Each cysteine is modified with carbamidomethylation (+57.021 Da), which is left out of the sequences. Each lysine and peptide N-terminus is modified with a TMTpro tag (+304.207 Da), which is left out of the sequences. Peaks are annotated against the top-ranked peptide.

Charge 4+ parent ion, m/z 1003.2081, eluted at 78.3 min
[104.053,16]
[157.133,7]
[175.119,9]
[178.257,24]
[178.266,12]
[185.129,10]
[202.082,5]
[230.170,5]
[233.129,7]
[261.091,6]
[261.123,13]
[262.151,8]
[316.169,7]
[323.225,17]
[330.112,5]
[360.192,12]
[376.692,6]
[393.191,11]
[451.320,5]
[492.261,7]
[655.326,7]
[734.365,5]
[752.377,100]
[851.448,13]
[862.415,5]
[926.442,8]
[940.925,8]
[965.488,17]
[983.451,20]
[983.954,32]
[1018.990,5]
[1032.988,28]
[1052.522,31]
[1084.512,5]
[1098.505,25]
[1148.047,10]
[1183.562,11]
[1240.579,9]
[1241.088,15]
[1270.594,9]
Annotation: 104.053 = M immonium; 175.119 = y1; 202.082 = SN internal; 233.129 = PY-CO internal; 261.091 = ME internal; 261.123 = PY internal; 262.151 = y2; 360.192 = VPY internal; 376.692 = y6^2; 393.191 = y3; 492.261 = y4; 655.326 = y5; 734.365 = y6-H2O; 752.377 = y6; 851.448 = y7; 965.488 = y8; 983.451 = b15^2; 983.954 = b15^2+i; 1032.988 = b16^2; 1052.522 = y9; 1098.505 = b17^2; 1148.047 = b18^2; 1183.562 = y10; 1240.579 = b21^2; 1241.088 = b21^2+i; 1270.594 = y11
What it could be:
- AIMMASQSLMCGHQDVMVAGGMESMSNVPYVMSR (prob. 90%)
Mods: only the fixed ones
Theoretical neutral mass: 4008.8151 Da
Bond coverage: 16 of 33
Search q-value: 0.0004
Protein match: Acetyl-CoA acetyltransferase, mitochondrial (Acat1, Q8QZT1)
Position in protein: 129-162
Species: Mus musculus
Order not shown by the fragments: A1-D15, A19-G21, M22-E23

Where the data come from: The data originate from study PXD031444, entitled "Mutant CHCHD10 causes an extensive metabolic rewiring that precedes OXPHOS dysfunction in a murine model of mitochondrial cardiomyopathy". Material from Mus musculus was analysed. Conditions of this sample: material: heart. Digestion: trypsin. MS2 spectra: HCD, acquired on Orbitrap Fusion Lumos.